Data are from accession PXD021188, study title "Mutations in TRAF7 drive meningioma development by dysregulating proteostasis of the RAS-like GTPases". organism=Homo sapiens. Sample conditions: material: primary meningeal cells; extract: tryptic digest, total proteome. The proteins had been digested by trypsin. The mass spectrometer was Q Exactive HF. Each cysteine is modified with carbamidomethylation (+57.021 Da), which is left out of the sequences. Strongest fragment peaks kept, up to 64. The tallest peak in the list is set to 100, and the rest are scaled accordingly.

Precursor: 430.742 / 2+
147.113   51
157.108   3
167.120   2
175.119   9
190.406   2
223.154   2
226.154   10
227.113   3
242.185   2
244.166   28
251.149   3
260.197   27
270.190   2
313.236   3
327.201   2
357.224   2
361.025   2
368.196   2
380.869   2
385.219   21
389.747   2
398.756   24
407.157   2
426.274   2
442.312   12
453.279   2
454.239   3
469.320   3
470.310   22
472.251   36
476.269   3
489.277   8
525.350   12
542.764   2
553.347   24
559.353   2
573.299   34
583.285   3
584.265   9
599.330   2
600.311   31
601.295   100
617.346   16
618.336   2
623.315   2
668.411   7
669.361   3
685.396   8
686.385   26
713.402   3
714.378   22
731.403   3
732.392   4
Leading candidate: RLDSELK
How sure: 90%
Modified residues: none
Molecular formula: C36H65N11O13
Calculated mass: 859.4763 Da
Matched intensity: 56%
Bond coverage: 5 of 6
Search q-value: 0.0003
Stretches of unproven order: R1-L2
Assignments: {"147.113": "y1", "242.185": "y2-H2O", "260.197": "y2", "270.190": "b2", "357.224": "a3", "368.196": "b3-NH3", "385.219": "b3", "454.239": "b4-H2O", "472.251": "b4", "476.269": "y4", "573.299": "a5", "583.285": "b5-H2O", "584.265": "b5-NH3", "601.295": "b5", "686.385": "a6", "714.378": "b6"}